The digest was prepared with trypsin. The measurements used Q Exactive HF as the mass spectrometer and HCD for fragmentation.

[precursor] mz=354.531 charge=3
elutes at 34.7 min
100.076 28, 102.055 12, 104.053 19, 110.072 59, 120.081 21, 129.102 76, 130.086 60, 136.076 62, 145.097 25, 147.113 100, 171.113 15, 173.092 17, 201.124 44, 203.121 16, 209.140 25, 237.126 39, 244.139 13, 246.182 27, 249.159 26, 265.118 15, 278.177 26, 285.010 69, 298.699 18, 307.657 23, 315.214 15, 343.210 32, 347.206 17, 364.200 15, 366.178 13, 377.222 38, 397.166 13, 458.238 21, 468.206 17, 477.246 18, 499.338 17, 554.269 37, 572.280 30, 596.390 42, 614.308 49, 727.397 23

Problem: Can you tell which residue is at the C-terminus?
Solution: Lysine, i.e. K.

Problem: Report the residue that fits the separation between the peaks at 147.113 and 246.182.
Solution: With a residue mass of 99.068, valine (V) matches the gap of 99.069.

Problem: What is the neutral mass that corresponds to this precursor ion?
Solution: (m/z − 1.00728) × 3 = 1060.571 Da.

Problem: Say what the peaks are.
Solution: 147.113 = y1 | 246.182 = y2 | 377.222 = y3 | 244.139 = b2 | 343.210 = b3 | 458.238 = b4 | 572.280 = b6 | 129.102 = y1-H2O | 130.086 = y1-NH3 | 554.269 = b6-H2O | 315.214 = a3 | 104.053 = imm(M)

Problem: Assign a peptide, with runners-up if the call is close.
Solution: RSVDGGLMVK 0.99

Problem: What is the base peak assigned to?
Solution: The m/z 147.113 peak is y1, meaning the last residue (K), charge 1+.